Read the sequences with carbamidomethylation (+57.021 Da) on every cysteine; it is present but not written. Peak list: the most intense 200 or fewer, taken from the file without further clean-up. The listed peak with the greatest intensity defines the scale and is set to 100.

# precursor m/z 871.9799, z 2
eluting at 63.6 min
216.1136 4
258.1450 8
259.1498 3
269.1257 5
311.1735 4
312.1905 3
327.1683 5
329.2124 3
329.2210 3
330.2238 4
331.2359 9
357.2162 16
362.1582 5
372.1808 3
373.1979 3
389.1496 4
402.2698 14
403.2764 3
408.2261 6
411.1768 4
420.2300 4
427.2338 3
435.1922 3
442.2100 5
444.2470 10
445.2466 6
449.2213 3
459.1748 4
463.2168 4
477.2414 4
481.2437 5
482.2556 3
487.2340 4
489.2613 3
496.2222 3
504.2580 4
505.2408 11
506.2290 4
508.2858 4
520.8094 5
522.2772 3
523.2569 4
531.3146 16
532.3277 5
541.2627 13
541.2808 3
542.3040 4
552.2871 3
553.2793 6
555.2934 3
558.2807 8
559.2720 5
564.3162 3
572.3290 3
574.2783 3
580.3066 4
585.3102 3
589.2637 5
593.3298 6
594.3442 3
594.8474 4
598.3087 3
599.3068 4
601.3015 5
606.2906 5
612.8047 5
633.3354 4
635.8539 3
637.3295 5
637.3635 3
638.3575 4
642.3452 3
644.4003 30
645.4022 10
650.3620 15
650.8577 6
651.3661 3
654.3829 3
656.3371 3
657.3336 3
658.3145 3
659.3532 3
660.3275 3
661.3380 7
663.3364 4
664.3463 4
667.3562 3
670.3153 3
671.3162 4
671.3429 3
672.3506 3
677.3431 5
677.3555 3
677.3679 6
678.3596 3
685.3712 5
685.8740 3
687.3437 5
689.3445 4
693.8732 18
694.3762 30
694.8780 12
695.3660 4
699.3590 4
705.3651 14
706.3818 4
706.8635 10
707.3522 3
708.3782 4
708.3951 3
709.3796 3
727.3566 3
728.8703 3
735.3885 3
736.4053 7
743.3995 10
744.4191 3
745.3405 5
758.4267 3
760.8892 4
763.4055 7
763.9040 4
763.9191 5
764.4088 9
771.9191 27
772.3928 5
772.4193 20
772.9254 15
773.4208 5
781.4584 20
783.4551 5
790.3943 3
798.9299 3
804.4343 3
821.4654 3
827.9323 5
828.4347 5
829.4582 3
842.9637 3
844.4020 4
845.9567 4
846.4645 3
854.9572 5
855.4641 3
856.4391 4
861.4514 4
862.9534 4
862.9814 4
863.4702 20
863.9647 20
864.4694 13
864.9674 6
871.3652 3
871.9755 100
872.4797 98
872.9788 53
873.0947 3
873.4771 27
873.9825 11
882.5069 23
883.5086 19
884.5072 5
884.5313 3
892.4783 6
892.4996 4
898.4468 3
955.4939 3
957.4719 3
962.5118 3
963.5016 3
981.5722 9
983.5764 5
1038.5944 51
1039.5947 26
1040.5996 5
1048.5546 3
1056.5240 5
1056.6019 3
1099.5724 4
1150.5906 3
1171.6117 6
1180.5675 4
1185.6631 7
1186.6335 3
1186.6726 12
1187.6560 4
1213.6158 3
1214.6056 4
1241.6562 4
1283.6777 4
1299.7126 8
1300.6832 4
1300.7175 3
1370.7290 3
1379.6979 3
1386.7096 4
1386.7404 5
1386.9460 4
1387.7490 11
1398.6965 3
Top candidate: no confident match
Measured neutral mass: 1741.945 Da

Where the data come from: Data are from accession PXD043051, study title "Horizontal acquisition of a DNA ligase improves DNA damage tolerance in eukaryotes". The sample was prepared from Adineta vaga. Protein cleavage by trypsin. Which instrument? timsTOF Pro.